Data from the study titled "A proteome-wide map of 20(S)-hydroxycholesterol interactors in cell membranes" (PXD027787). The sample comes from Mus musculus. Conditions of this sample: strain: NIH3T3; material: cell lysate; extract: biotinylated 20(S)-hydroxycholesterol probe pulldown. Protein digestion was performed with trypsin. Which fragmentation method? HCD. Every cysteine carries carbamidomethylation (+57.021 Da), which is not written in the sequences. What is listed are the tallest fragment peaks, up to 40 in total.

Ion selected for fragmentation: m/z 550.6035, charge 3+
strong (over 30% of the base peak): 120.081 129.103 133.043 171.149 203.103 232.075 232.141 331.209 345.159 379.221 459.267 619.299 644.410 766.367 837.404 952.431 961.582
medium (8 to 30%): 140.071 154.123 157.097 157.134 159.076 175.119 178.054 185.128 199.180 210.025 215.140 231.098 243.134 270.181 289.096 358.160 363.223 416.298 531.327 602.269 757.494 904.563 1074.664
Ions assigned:
ion	m/z
F immonium	120.081
a(2)	129.103
C(cam) immonium	133.043
b(2)	157.097
int(AL-28)	157.134
y(1)	175.119
int(AL)	185.128
int(LE-28)	215.140
y(2)	232.141
int(LE)	243.134
b(3)	270.181
int(CQ)	289.096
y(3)	331.209
int(LED)	358.160
y(4)	459.267
y(5)-17	602.269
y(5)	619.299
y(6)	766.367
y(7)	837.404
y(8)	952.431
Candidate: GVLEDALDAFCQVGR
Est. probability: 99%
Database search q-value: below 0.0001
From protein: Solute carrier family 35 member F6 (Slc35f6, Q8VE96)
Residues: 244-258